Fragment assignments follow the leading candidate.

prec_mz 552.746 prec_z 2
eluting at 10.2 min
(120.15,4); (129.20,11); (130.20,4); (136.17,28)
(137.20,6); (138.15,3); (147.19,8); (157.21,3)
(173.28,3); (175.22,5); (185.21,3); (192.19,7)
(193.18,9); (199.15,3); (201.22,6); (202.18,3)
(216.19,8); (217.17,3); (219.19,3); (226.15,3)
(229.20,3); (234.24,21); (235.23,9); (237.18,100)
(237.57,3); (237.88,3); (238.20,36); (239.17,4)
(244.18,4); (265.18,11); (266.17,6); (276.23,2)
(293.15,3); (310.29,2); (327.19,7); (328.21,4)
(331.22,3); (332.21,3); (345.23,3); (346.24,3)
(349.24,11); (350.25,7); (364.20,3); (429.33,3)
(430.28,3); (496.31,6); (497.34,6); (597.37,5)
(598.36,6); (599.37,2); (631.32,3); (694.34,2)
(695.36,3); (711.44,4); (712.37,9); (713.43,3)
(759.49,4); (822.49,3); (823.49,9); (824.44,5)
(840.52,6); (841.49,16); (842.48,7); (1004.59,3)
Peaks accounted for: immonium F 120.15 | y1-H2O 129.20 | immonium Y 136.17 | y1 147.19 | y2-H2O 216.19 | y2 234.24 | a2 237.18 | b2 265.18 | y3-H2O 331.22 | y3-NH3 332.21 | y3 349.24 | y4 496.31 | y5 597.37 | y6-NH3 694.34 | y6 711.44 | y7-H2O 822.49 | y7-NH3 823.49 | y7-NH3 isotope 824.44 | y7 840.52
Putative IDs:
  TYENTFDSK [0.99]
Formula: C48H69N11O19; Calculated monoisotopic mass: 1103.4771 Da; Matched intensity: 51%; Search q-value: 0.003; Observed mass: 1103.477 Da; Stretches of unproven order: T1-Y2

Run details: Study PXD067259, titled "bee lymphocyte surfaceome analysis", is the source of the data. Taxonomy: Apis mellifera. Enzyme: trypsin. The instrument was Orbitrap Exploris 240, and the fragmentation method was HCD. Low-resolution MS/MS; allow 0.5 m/z on fragment masses.